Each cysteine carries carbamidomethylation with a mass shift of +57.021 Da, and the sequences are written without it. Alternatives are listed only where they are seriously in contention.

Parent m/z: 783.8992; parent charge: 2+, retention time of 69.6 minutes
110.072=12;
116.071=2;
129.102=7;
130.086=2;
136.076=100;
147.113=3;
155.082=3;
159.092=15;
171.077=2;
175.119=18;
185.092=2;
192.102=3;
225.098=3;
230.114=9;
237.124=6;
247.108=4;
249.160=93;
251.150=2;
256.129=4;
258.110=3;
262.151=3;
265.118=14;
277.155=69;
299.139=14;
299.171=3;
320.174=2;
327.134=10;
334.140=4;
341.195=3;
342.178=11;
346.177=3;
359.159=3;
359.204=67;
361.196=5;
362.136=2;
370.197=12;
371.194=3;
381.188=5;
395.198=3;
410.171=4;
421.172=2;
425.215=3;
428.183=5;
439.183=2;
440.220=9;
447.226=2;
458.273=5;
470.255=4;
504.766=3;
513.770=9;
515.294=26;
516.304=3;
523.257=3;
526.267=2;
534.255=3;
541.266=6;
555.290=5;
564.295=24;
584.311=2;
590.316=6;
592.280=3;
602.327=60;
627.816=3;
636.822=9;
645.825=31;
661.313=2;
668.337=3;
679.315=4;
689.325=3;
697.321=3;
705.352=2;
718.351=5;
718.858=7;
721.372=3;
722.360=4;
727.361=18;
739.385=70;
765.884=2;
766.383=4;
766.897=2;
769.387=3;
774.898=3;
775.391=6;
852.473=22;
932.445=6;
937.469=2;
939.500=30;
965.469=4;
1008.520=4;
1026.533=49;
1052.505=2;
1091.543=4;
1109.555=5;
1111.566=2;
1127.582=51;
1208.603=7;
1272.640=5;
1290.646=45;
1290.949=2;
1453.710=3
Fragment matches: 110.072 = immonium H, 136.076 = immonium Y, 175.119 = y1, 185.092 = internal PS, 225.098 = internal HS, 237.124 = internal YT-CO, 247.108 = internal YT-H2O, 249.160 = a2, 251.150 = internal LH, 262.151 = y2, 265.118 = internal YT, 277.155 = b2, 299.139 = internal YY-CO, 327.134 = internal YY, 341.195 = y3-H2O, 342.178 = y3-NH3, 359.204 = y3, 361.196 = y7-H2O(2+), 370.197 = y7(2+), 381.188 = internal HSGV, 410.171 = internal YYT-H2O, 425.215 = internal SSLH, 428.183 = internal YYT, 439.183 = internal YTSS, 440.220 = b3, 458.273 = y4, 470.255 = y9(2+), 504.766 = y10-H2O(2+), 513.770 = y10(2+), 515.294 = y5, 523.257 = b4-H2O, 541.266 = b4, 555.290 = y11-H2O(2+), 564.295 = y11(2+), 584.311 = y6-H2O, 602.327 = y6, 636.822 = y12-H2O(2+), 645.825 = y12(2+), 697.321 = b6-H2O, 718.351 = y13-H2O(2+), 718.858 = y13-H2O(2+) 13C, 721.372 = y7-H2O, 722.360 = y7-NH3, 727.361 = y13(2+), 739.385 = y7, 774.898 = precursor-H2O(2+), 775.391 = precursor-NH3(2+), 852.473 = y8, 939.500 = y9, 965.469 = b8, 1008.520 = y10-H2O, 1026.533 = y10, 1052.505 = b9, 1127.582 = y11, 1208.603 = b11, 1272.640 = y12-H2O, 1290.646 = y12, 1453.710 = y13
Match: IYYTSSLHSGVPSR
Confidence: 99%
Lower-ranked matches: none found
Modifications: none | Formula: C70H107N19O22 | Intensity explained: 87% | Backbone bonds with an ion: 13 of 13 | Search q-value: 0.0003 | Residues whose order the peaks leave open: none

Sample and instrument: The sample was digested using trypsin. Data were collected with HCD fragmentation on Q Exactive HF.